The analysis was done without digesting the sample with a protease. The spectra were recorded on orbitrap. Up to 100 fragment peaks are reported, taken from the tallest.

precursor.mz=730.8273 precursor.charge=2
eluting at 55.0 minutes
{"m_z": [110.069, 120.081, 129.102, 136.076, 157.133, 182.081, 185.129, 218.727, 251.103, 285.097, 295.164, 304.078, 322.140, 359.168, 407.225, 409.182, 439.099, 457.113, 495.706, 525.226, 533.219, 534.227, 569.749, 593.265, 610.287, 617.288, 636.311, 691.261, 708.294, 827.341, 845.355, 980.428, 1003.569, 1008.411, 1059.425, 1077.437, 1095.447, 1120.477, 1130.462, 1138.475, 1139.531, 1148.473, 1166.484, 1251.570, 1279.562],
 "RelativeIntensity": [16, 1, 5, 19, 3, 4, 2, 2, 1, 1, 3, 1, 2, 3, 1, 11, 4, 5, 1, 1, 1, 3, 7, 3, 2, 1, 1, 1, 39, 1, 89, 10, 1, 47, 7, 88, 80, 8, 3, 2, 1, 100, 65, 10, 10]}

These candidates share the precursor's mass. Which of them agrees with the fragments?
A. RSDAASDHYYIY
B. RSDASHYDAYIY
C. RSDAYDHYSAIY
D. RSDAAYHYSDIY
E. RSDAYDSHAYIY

Answer: C, RSDAYDHYSAIY.

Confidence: confident
Peaks accounted for: y1 (182.081) | y2 (295.164) | b3 (359.168) | b5 (593.265) | b6 (708.294) | b7 (845.355) | b8 (1008.411) | b9 (1095.447) | b10 (1166.484) | b11 (1279.562) | b6-NH3 (691.261) | b7-H2O (827.341) | b8-H2O 2+ (495.706) | b9-H2O (1077.437) | b10-H2O (1148.473) | a11 (1251.570) | int. AI-CO (157.133) | int. AI (185.129) | int. YS (251.103) | int. YSA (322.140) | Imm-H (110.069) | Imm-Y (136.076)